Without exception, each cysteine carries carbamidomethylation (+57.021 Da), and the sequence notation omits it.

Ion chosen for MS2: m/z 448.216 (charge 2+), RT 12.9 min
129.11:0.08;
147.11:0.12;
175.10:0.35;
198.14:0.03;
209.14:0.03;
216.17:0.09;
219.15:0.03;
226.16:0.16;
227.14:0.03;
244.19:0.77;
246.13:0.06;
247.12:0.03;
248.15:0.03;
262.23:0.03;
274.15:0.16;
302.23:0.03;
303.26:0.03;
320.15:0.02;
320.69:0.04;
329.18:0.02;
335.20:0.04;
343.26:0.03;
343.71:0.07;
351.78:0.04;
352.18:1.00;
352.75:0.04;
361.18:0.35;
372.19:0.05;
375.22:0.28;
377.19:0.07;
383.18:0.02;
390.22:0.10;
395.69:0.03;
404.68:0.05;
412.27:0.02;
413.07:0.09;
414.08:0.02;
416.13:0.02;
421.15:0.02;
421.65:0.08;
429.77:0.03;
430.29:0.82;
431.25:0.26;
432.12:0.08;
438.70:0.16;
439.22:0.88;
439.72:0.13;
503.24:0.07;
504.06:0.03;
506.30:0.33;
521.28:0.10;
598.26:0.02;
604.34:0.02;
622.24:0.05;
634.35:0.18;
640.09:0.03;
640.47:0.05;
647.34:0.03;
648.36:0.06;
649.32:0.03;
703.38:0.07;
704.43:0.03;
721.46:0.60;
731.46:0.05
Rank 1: SSSVLCSR
Estimated probability: 55%
Also possible: SSSVCLSR - 35%
These differ by one swap of neighbours.
Labelled peaks, taking the likeliest candidate:
* 721.46 = y6
* 361.18 = b4
* 343.26 = b4-H2O
* 147.11 = a2
* 175.10 = y1 or b2
* 244.19 = b3-H2O or y2-H2O
* 634.35 = y5 or b6
* 439.22 = p-H2O^2

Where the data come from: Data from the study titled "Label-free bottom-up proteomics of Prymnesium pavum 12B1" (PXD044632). In terms of species, the sample is from Prymnesium parvum. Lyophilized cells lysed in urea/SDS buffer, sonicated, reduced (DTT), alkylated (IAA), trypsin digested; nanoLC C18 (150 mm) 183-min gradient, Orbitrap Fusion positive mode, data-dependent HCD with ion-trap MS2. Sample conditions: strain: 12B1; material: lyophilized cell pellet; extract: tryptic peptides (urea/SDS lysate). Digest: trypsin. Fragmentation: CID; instrument: Orbitrap Fusion. MS2 resolution: low (0.5 m/z tolerance).